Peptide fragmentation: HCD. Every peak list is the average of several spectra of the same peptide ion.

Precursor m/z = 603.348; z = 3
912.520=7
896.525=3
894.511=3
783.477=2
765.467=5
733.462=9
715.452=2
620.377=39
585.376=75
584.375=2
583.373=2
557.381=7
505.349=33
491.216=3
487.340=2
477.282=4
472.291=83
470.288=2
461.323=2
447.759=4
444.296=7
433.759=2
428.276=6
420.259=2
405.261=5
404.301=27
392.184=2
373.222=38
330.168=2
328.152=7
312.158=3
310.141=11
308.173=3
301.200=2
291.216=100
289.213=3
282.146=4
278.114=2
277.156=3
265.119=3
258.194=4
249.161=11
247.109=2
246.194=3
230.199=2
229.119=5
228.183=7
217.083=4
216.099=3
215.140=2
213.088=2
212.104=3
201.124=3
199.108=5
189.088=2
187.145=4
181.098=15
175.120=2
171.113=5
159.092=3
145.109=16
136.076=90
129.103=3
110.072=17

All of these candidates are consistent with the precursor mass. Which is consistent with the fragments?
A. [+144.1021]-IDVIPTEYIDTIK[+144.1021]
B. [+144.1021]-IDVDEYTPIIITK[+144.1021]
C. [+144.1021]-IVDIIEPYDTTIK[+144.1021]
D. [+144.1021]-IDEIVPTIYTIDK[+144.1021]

Candidate A. Matched b and y ions: 12 for A, 5 for B, 6 for C and 6 for D.

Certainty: 99%
Peak assignments: 136.076 = immonium Y, 145.109 = tag ion, 171.113 = int. PT-CO, 181.098 = int. PT-H2O, 187.145 = int. TI-CO, 189.088 = int. DT-CO, 199.108 = int. PT, 201.124 = int. ID-CO, 215.140 = int. TI, 217.083 = int. DT, 229.119 = int. ID, 230.199 = a1, 249.161 = int. YI-CO, 258.194 = b1, 277.156 = int. YI, 291.216 = y1, 310.141 = int. PTE-H2O, 312.158 = int. IDT-H2O, 328.152 = int. PTE, 330.168 = int. IDT, 373.222 = b2, 392.184 = int. YID, 404.301 = y2, 444.296 = a3, 472.291 = b3, 487.340 = y3-H2O, 491.216 = int. PTEY, 505.349 = y3, 557.381 = a4, 585.376 = b4, 620.377 = y4, 715.452 = y5-H2O, 733.462 = y5, 765.467 = b6-H2O, 783.477 = b6, 894.511 = b7-H2O, 896.525 = y6, 912.520 = b7